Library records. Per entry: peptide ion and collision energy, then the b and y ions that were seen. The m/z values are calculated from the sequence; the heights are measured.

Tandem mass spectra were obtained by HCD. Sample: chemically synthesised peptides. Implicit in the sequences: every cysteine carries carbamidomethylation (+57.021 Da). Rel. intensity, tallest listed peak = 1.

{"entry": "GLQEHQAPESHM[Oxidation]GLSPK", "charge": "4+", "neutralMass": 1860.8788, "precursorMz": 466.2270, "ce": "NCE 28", "peakList": [[147.113,0.09,"y1"],[171.113,0.47,"b2"],[244.166,0.42,"y2"],[299.171,0.03,"b3"],[331.198,0.17,"y3"],[366.846,0.19,"y10+++"],[382.688,0.01,"b7++"],[393.202,0.13,"y7++"],[428.214,0.03,"b4"],[436.718,0.36,"y8++"],[478.898,0.34,"y13+++"],[501.240,0.05,"y9++"],[501.303,0.18,"y5"],[521.912,0.23,"y14+++"],[549.766,1.00,"y10++"],[564.598,0.58,"y15+++"],[565.273,0.30,"b5"],[585.285,0.25,"y11++"],[648.339,0.24,"y6"],[649.314,0.17,"y12++"],[693.331,0.07,"b6"],[717.843,0.17,"y13++"],[764.369,0.06,"b7"],[785.397,0.07,"y7"],[872.429,0.09,"y8"],[1001.472,0.02,"y9"],[1098.525,0.04,"y10"]]}

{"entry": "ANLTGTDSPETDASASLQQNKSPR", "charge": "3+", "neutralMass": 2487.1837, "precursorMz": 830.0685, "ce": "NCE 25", "peakList": [[175.119,0.01,"y1"],[186.087,0.02,"b2"],[272.172,0.03,"y2"],[299.171,0.02,"b3"],[359.204,0.04,"y3"],[400.219,0.20,"b4"],[429.233,0.01,"y7++"],[457.241,0.01,"b5"],[485.775,0.01,"y8++"],[529.291,0.01,"y9++"],[558.288,0.02,"b6"],[564.810,0.01,"y10++"],[601.342,0.01,"y5"],[608.326,0.01,"y11++"],[643.844,0.02,"y12++"],[673.315,0.01,"b7"],[701.358,0.01,"y13++"],[729.400,0.02,"y6"],[751.882,0.01,"y14++"],[760.347,0.01,"b8"],[857.459,0.02,"y7"],[864.929,0.15,"y16++"],[908.445,0.14,"y17++"],[965.959,0.18,"y18++"],[970.543,0.01,"y8"],[986.443,0.02,"b10"],[1044.993,1.00,"y20++"],[1057.575,0.02,"y9"],[1095.517,0.01,"y21++"],[1128.612,0.01,"y10"],[1215.644,0.01,"y11"],[1286.681,0.02,"y12"],[1401.708,0.01,"y13"]]}

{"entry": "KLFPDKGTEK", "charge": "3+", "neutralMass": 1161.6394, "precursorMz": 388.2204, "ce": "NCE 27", "peakList": [[147.113,0.22,"y1"],[242.186,0.05,"b2"],[276.155,0.05,"y2"],[281.663,0.20,"y5++"],[377.203,0.12,"y3"],[387.703,1.00,"y7++"],[389.255,0.17,"b3"],[434.225,0.61,"y4"],[461.237,0.66,"y8++"],[508.774,0.06,"b9++"],[517.779,0.26,"y9++"],[562.320,0.20,"y5"],[601.334,0.13,"b5"],[677.346,0.16,"y6"],[774.399,0.84,"y7"],[921.468,0.03,"y8"]]}

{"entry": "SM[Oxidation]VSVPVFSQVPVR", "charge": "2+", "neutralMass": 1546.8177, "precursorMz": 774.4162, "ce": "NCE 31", "peakList": [[175.119,0.01,"y1"],[235.075,0.27,"b2"],[334.143,0.14,"b3"],[371.240,0.06,"y3"],[421.175,0.05,"b4"],[470.309,0.01,"y4"],[514.798,0.02,"y9++"],[520.244,0.02,"b5"],[598.367,0.01,"y5"],[685.399,0.03,"y6"],[832.468,0.06,"y7"],[931.536,0.02,"y8"],[1028.589,1.00,"y9"],[1127.657,0.06,"y10"],[1214.689,0.10,"y11"],[1313.758,0.06,"y12"]]}

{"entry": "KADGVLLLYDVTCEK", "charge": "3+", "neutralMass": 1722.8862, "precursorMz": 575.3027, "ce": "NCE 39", "peakList": [[147.113,0.27,"y1"],[200.139,0.02,"b2"],[276.155,0.16,"y2"],[315.166,0.18,"b3"],[436.186,0.68,"y3"],[471.256,0.45,"b5"],[537.234,0.86,"y4"],[584.340,1.00,"b6"],[636.302,0.51,"y5"],[697.424,0.79,"b7"],[751.329,0.71,"y6"],[810.508,0.22,"b8"],[914.392,0.45,"y7"],[1027.476,0.08,"y8"],[1088.599,0.03,"b10"]]}

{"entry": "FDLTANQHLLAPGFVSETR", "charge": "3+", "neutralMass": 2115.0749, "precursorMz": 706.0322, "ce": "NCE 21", "peakList": [[263.103,0.21,"b2"],[276.167,0.03,"y2"],[296.158,0.01,"y5++"],[369.693,0.01,"y6++"],[376.187,0.08,"b3"],[405.209,0.01,"y3"],[446.730,1.00,"y8++"],[464.220,0.01,"b8++"],[477.234,0.05,"b4"],[482.248,0.19,"y9++"],[492.241,0.10,"y4"],[520.762,0.07,"b9++"],[538.790,0.01,"y10++"],[548.271,0.02,"b5"],[577.304,0.11,"b10++"],[591.310,0.08,"y5"],[612.822,0.20,"b11++"],[661.349,0.02,"b12++"],[663.862,0.02,"y12++"],[689.859,0.03,"b13++"],[727.891,0.02,"y13++"],[738.378,0.04,"y6"],[763.394,0.04,"b14++"],[784.913,0.09,"y14++"],[790.373,0.01,"b7"],[795.400,0.06,"y7"],[812.928,0.02,"b15++"],[820.431,0.19,"y15++"],[856.444,0.01,"b16++"],[870.955,0.33,"y16++"],[892.452,0.38,"y8"],[920.965,0.01,"b17++"],[927.497,0.27,"y17++"],[963.489,0.11,"y9"],[985.010,0.09,"y18++"],[1040.516,0.02,"b9"],[1076.573,0.03,"y10"],[1153.600,0.05,"b10"],[1189.658,0.01,"y11"],[1224.637,0.19,"b11"],[1326.716,0.01,"y12"],[1525.780,0.01,"b14"]]}

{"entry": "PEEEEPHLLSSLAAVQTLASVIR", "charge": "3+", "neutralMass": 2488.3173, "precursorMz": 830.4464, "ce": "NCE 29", "peakList": [[175.119,0.32,"y1"],[227.103,0.26,"b2"],[288.203,0.13,"y2"],[356.145,0.19,"b3"],[387.271,0.11,"y3"],[424.675,0.14,"b7++"],[474.303,0.36,"y4"],[481.217,0.20,"b8++"],[485.188,0.13,"b4"],[493.803,0.05,"y9++"],[537.759,0.20,"b9++"],[545.341,0.59,"y5"],[581.275,0.11,"b10++"],[614.230,0.19,"b5"],[624.791,0.23,"b11++"],[658.425,0.47,"y6"],[681.333,0.25,"b12++"],[716.851,0.58,"b13++"],[752.370,0.66,"b14++"],[759.472,0.89,"y7"],[801.904,0.20,"b15++"],[887.531,1.00,"y8"],[961.426,0.10,"b8"],[986.599,0.43,"y9"],[1057.636,0.37,"y10"],[1128.674,0.24,"y11"],[1432.695,0.10,"b13"],[1503.733,0.17,"b14"]]}